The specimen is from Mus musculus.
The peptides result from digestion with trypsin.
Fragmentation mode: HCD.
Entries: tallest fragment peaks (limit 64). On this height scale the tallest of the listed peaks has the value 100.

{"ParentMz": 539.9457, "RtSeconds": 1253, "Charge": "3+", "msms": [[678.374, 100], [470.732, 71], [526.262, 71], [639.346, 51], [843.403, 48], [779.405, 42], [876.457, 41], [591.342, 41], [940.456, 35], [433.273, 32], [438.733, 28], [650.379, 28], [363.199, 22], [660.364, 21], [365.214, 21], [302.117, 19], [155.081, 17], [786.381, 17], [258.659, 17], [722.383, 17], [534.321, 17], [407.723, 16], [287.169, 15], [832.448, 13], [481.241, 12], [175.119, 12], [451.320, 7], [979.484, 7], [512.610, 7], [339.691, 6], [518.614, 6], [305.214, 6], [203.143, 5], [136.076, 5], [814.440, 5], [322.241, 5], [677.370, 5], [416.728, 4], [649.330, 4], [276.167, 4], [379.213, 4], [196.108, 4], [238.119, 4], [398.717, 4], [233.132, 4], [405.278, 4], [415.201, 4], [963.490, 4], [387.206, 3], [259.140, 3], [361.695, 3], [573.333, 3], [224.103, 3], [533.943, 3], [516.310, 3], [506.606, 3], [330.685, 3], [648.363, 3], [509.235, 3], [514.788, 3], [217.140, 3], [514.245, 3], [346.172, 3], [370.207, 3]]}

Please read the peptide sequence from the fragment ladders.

The precursor at m/z 539.9457, charge 3+, has a neutral mass of 1616.815 Da.

The y ions, taken from the C-terminus, build up from water plus a proton (19.018):
y1 175.119: +156.101 = R
y2 276.167: +101.048 = T
y3 363.199: +87.032 = S
y4 526.262: +163.063 = Y
y5 639.346: +113.084 = L/I
y6 786.381: +147.035 = M(+15.99)
y7 843.403: +57.022 = G
y8 940.456: +97.053 = P
What is left from the last y ion to MH+: 677.37 = a gap of unknown composition

The b series is read from the N-terminus and starts from a proton (1.007):
b1 433.273: +432.266 = Q with the terminal +304.21
b2 534.321: +101.048 = T
b3 591.342: +57.021 = G
b4 678.374: +87.032 = S
b6 832.448: +154.074 = a gap that fits G + P (order open)
b7 979.484: +147.036 = M(+15.99)

Assigned peptide [+304.2071]-QTGSPGM[+15.9949]IYSTR, theoretical mass 1616.815 Da. The ladders do not distinguish L from I.

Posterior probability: 99%
Peak identities: 136.076 [Imm-Y], 155.081 [int(PG)], 175.119 [y1], 259.140 [y2-NH3], 276.167 [y2], 302.117 [int(PGM[+15.9949])], 305.214 [whole tag], 346.172 [y3-NH3], 363.199 [y3], 405.278 [a1], 415.201 [int(PGM[+15.9949]I)], 433.273 [b1], 438.733 [y8-CH4SO(2+)], 470.732 [y8(2+)], 509.235 [y4-NH3], 514.245 [y9(2+)], 516.310 [b2-H2O], 518.614 [precursor-CH4SO(3+)], 526.262 [y4], 533.943 [precursor-H2O(3+)], 534.321 [b2], 573.333 [b3-H2O], 591.342 [b3], 639.346 [y5], 650.379 [a4], 660.364 [b4-H2O], 678.374 [b4], 722.383 [y6-CH4SO], 779.405 [y7-CH4SO], 786.381 [y6], 814.440 [b6-H2O], 832.448 [b6], 843.403 [y7], 876.457 [y8-CH4SO], 940.456 [y8], 963.490 [y9-CH4SO], 979.484 [b7]